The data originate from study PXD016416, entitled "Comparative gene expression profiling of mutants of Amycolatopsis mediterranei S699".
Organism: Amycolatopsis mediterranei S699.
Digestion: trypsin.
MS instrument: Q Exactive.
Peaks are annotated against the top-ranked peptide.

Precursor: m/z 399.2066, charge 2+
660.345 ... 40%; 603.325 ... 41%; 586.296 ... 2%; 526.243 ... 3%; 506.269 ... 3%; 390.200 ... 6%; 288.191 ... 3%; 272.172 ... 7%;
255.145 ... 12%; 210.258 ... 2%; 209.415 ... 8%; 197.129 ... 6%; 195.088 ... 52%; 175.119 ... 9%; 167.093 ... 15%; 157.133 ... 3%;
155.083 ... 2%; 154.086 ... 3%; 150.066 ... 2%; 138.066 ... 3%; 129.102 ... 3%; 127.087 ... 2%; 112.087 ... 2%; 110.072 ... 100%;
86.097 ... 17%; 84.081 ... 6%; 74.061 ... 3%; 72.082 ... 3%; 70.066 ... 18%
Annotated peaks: 175.119 -> y1+, 272.172 -> y2+, 506.269 -> y4+, 603.325 -> y5+, 660.345 -> y6+, 195.088 -> b2+, 526.243 -> b5+, 255.145 -> y2-NH3+, 586.296 -> y5-NH3+, 167.093 -> a2+, 390.200 -> parent-H2O++, 127.087 -> internal GP-CO, 155.083 -> internal GP, 70.066 -> immonium P, 110.072 -> immonium H, 112.087 -> immonium R-NH3
Suggested sequence: HGPYAPR
Match probability: 0.99
PTMs: none
Calculated monoisotopic mass: 796.3980 Da
Explained intensity: 84%
Organism: Amycolatopsis mediterranei
Order not shown by the fragments: Y4-A5